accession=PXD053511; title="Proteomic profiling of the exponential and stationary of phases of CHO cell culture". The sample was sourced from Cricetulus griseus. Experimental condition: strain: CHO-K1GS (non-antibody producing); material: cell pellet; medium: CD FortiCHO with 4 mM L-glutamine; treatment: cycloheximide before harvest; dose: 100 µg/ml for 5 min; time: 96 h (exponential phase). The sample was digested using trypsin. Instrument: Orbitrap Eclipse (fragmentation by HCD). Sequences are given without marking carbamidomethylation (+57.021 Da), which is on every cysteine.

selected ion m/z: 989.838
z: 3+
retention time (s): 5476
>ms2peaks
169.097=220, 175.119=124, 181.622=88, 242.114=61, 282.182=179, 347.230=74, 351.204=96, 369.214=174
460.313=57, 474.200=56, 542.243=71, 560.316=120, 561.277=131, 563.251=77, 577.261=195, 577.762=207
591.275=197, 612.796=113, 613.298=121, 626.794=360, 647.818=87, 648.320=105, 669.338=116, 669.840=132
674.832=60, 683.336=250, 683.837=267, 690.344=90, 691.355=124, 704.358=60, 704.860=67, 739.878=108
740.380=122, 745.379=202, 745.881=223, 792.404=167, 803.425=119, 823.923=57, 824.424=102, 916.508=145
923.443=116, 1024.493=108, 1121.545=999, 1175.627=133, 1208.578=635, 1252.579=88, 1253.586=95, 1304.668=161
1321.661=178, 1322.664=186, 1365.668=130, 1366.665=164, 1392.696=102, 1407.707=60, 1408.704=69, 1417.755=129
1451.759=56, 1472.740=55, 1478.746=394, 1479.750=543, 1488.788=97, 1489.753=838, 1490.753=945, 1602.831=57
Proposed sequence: APGSSYPPHMQVLLPALSPTMTMGTVQR
Match confidence: confident
Could also be: none close
Formula: C130H211N35O38S3; Calculated mass: 2966.4816 Da; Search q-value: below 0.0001; Measured neutral mass: 2966.492 Da; Residues the ladder does not order: A1-P2, G3-Y6, P7-Q11, G24-Q27
Fragment ions:
m/z 175.119: y_1
m/z 560.316: y_5
m/z 691.355: y_6
m/z 792.404: y_7
m/z 923.443: y_8
m/z 1024.493: y_9
m/z 1121.545: y_10
m/z 561.277: y_10(2+)
m/z 1208.578: y_11
m/z 1321.661: y_12
m/z 1392.696: y_13
m/z 1489.753: y_14
m/z 745.379: y_14(2+)
m/z 1602.831: y_15
m/z 169.097: b_2
m/z 563.251: b_6
m/z 577.261: b_11(2+)
m/z 1252.579: b_12
m/z 626.794: b_12(2+)
m/z 1365.668: b_13
m/z 683.336: b_13(2+)
m/z 1478.746: b_14
m/z 739.878: b_14(2+)
m/z 823.923: b_16(2+)
m/z 242.114: int PGS
m/z 282.182: int LPA
m/z 369.214: int PALS
m/z 591.275: int PPHMQ
m/z 690.344: int PPHMQV
m/z 577.762: b_11(2+) 13C
m/z 683.837: b_13(2+) 13C
m/z 740.380: b_14(2+) 13C
m/z 745.881: y_14(2+) 13C
m/z 824.424: b_16(2+) 13C
m/z 1253.586: b_12 13C
m/z 1322.664: y_12 13C
m/z 1366.665: b_13 13C
m/z 1479.750: b_14 13C
m/z 1490.753: y_14 13C